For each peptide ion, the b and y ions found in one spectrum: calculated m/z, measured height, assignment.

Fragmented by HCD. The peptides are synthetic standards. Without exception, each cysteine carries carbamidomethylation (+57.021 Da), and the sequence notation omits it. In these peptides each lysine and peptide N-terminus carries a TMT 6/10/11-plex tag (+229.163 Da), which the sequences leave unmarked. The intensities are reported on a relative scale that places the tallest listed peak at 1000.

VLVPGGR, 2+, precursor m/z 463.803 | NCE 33
  175.119[340] (y1)
  232.140[20] (y2)
  289.162[20] (y3)
  329.239[380] (b1)
  386.215[360] (y4)
  442.323[550] (b2)
  485.283[140] (y5)
  541.391[1000] (b3)
  598.367[540] (y6)
  695.465[90] (b5)
  752.487[140] (b6)

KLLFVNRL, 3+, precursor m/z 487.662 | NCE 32
  132.102[80] (y1)
  294.218[440] (b1^2+)
  350.760[560] (b2^2+)
  402.246[40] (y3)
  407.302[800] (b3^2+)
  480.836[1000] (b4^2+)
  501.314[120] (y4)
  530.370[600] (b5^2+)
  587.392[480] (b6^2+)
  648.383[440] (y5)
  761.467[240] (y6)
  874.551[160] (y7)

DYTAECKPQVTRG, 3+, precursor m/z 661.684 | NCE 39
  232.140[100] (y2)
  333.188[130] (y3)
  345.197[900] (b1)
  432.257[90] (y4)
  507.816[110] (y7^2+)
  508.260[320] (b2)
  560.315[100] (y5)
  587.832[360] (y8^2+)
  609.308[400] (b3)
  657.368[900] (y6)
  663.842[1000] (b7^2+)
  680.345[330] (b4)
  687.872[160] (y10^2+)
  712.368[40] (b8^2+)
  738.396[260] (y11^2+)
  776.398[330] (b9^2+)
  809.388[390] (b5)
  819.927[520] (y12^2+)
  825.932[100] (b10^2+)
  876.456[60] (b11^2+)
  969.419[150] (b6)
  1174.656[80] (y8)
  1303.699[50] (y9)

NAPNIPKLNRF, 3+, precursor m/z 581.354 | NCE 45
  166.086[40] (y1)
  322.187[60] (y2)
  344.213[740] (b1)
  415.250[1000] (b2)
  436.230[60] (y3)
  502.316[90] (y6^2+)
  512.303[60] (b3)
  549.314[50] (y4)
  597.374[80] (b7^2+)
  626.346[660] (b4)
  653.916[10] (b8^2+)
  664.406[80] (y9^2+)
  699.925[20] (y10^2+)
  739.430[130] (b5)
  906.572[20] (y5)
  1003.625[200] (y6)
  1116.709[20] (y7)
  1230.752[20] (y8)
  1327.805[50] (y9)

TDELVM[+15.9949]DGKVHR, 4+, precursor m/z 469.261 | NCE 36
  156.593[10] (y2^2+)
  175.119[190] (y1)
  275.847[10] (y5^3+)
  312.178[40] (y2)
  331.218[30] (b1)
  363.201[20] (y7^3+)
  384.756[10] (y4^2+)
  396.224[20] (y8^3+)
  411.246[30] (y3)
  413.266[520] (y5^2+)
  446.245[360] (b2)
  470.780[370] (y6^2+)
  544.298[550] (y7^2+)
  575.287[1000] (b3)
  593.832[150] (y8^2+)
  650.374[10] (y9^2+)
  688.371[570] (b4)
  787.440[70] (b5)
  850.458[10] (b11^2+)

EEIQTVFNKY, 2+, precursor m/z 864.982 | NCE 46
  359.213[520] (b1)
  488.255[1000] (b2)
  539.339[90] (y2)
  601.339[350] (b3)
  653.382[80] (y3)
  729.398[370] (b4)
  800.450[80] (y4)
  830.446[180] (b5)
  899.519[30] (y5)
  929.514[40] (b6)
  1000.567[20] (y6)
  1076.583[10] (b7)

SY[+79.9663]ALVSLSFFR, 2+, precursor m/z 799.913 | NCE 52
  175.119[880] (y1)
  317.202[580] (b1)
  322.187[140] (y2)
  469.256[80] (y3)
  556.288[80] (y4)
  560.232[440] (b2)
  631.269[1000] (b3)
  669.372[30] (y5)
  744.353[640] (b4)
  756.404[50] (y6)
  843.422[110] (b5)
  855.472[30] (y7)

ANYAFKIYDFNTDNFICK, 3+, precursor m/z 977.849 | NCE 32
  301.207[110] (b1)
  376.276[250] (y1)
  415.250[90] (b2)
  536.306[370] (y2)
  577.342[250] (b6^2+)
  578.314[80] (b3)
  633.884[230] (b7^2+)
  649.390[240] (y3)
  715.416[230] (b8^2+)
  772.929[1000] (b9^2+)
  796.459[130] (y4)
  846.464[150] (b10^2+)
  903.485[190] (b11^2+)
  910.502[310] (y5)
  954.009[80] (b12^2+)
  1011.522[330] (b13^2+)
  1025.529[100] (y6)
  1068.544[220] (b14^2+)
  1126.576[80] (y7)
  1142.098[230] (y14^2+)
  1153.677[50] (b6)
  1177.616[50] (y15^2+)
  1198.620[80] (b16^2+)
  1240.619[90] (y8)
  1259.148[30] (y16^2+)
  1266.761[40] (b7)
  1278.635[30] (b17^2+)
  1316.170[80] (y17^2+)
  1387.688[830] (y9)
  1502.715[90] (y10)
  1544.851[30] (b9)
  1665.778[80] (y11)
  1778.862[30] (y12)

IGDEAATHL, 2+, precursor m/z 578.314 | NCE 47
  269.161[700] (y2)
  343.254[350] (b1)
  370.208[60] (y3)
  400.276[110] (b2)
  515.303[1000] (b3)
  644.345[900] (b4)
  715.382[680] (b5)
  786.419[300] (b6)
  887.467[30] (b7)

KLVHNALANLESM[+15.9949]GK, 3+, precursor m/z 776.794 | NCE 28
  294.218[20] (b1^2+)
  350.760[90] (b2^2+)
  376.276[110] (y1)
  400.294[170] (b3^2+)
  433.297[220] (y2)
  468.823[320] (b4^2+)
  525.845[800] (b5^2+)
  561.363[1000] (b6^2+)
  580.333[50] (y3)
  587.428[100] (b1)
  617.905[590] (b7^2+)
  653.424[410] (b8^2+)
  667.365[150] (y4)
  700.512[90] (b2)
  710.445[530] (b9^2+)
  766.987[180] (b10^2+)
  796.407[150] (y5)
  799.581[160] (b3)
  831.509[140] (b11^2+)
  875.025[30] (b12^2+)
  909.491[60] (y6)
  936.639[60] (b4)
  948.542[10] (b13^2+)
  977.053[10] (b14^2+)
  1023.534[90] (y7)
  1050.682[40] (b5)
  1094.571[90] (y8)
  1121.719[30] (b6)
  1207.655[30] (y9)
  1234.804[20] (b7)
  1278.693[20] (y10)
  1305.841[20] (b8)
  1392.735[10] (y11)
  1419.884[10] (b9)

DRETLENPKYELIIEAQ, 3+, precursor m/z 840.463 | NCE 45
  147.076[1000] (y1)
  218.114[350] (y2)
  251.153[40] (b2^2+)
  315.674[50] (b3^2+)
  345.197[210] (b1)
  366.198[60] (b4^2+)
  422.740[30] (b5^2+)
  487.261[200] (b6^2+)
  501.298[100] (b2)
  544.283[220] (b7^2+)
  592.809[70] (b8^2+)
  630.341[80] (b3)
  731.389[90] (b4)
  771.438[240] (b9^2+)
  844.473[100] (b5)
  852.970[150] (b10^2+)
  895.001[40] (y13^2+)
  917.491[220] (b11^2+)
  945.525[80] (y14^2+)
  973.515[170] (b6)
  974.033[70] (b12^2+)
  1087.558[140] (b7)
  1184.611[50] (b8)